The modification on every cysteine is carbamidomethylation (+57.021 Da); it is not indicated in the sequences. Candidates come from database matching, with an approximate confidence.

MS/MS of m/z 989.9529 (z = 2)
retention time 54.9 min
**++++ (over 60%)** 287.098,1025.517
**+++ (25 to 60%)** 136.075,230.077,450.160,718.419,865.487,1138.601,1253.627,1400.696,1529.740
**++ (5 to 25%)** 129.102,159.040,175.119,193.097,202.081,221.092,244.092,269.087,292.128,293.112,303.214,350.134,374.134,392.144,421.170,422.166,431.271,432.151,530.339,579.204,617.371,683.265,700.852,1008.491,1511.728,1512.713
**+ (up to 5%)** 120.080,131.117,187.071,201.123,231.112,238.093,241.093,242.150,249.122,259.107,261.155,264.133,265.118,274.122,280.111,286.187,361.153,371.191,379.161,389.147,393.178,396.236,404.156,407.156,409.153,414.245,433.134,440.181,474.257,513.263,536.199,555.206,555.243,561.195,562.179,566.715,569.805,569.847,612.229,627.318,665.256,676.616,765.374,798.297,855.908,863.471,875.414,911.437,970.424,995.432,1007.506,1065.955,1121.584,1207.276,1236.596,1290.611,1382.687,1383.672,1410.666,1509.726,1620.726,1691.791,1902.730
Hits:
1) [Carbamyl]-DAGYEFDICFTSVQKR | 0.99
Modified residues: carbamylation on the N-terminus; Elemental formula: C86H127N23O29S; Monoisotopic mass: 1977.8891 Da; Share of listed intensity explained: 87%; Backbone bonds with an ion: 15 of 15; Protein: Phosphoglycerate mutase 1 (PGAM1, P18669); Residues: 47-62; Protein's organism: Homo sapiens; Order taken from the database: none
Fragment annotation: 120.080 imm F, 136.075 imm Y, 159.040 b1, 175.119 y1, 193.097 internal-GY-CO, 202.081 a2, 221.092 internal-GY, 230.077 b2, 231.112 internal-FT-H2O, 249.122 internal-FT, 259.107 a3, 265.118 internal-YE-CO, 269.087 b3-H2O, 274.122 internal-IC, 286.187 y2-NH3, 287.098 b3, 292.128 internal-AGY, 293.112 internal-YE, 303.214 y2, 350.134 internal-GYE, 374.134 internal-EFD-H2O, 389.147 internal-DIC, 392.144 internal-EFD, 409.153 internal-CFT, 414.245 y3-NH3, 421.170 internal-AGYE, 422.166 a4, 431.271 y3, 432.151 b4-H2O, 440.181 internal-YEF, 450.160 b4, 513.263 y8++, 530.339 y4, 555.206 internal-YEFD, 561.195 b5-H2O, 569.805 y9++, 579.204 b5, 617.371 y5, 627.318 y10++, 700.852 y11++, 718.419 y6, 765.374 y12++, 865.487 y7, 875.414 y14++, 1007.506 y8-H2O, 1008.491 y8-NH3, 1025.517 y8, 1121.584 y9-NH3, 1138.601 y9, 1236.596 y10-NH3, 1253.627 y10, 1382.687 y11-H2O, 1383.672 y11-NH3, 1400.696 y11, 1511.728 y12-H2O, 1512.713 y12-NH3, 1529.740 y12

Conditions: The biological material was derived from Homo sapiens. Digested with trypsin. Fragmentation = HCD.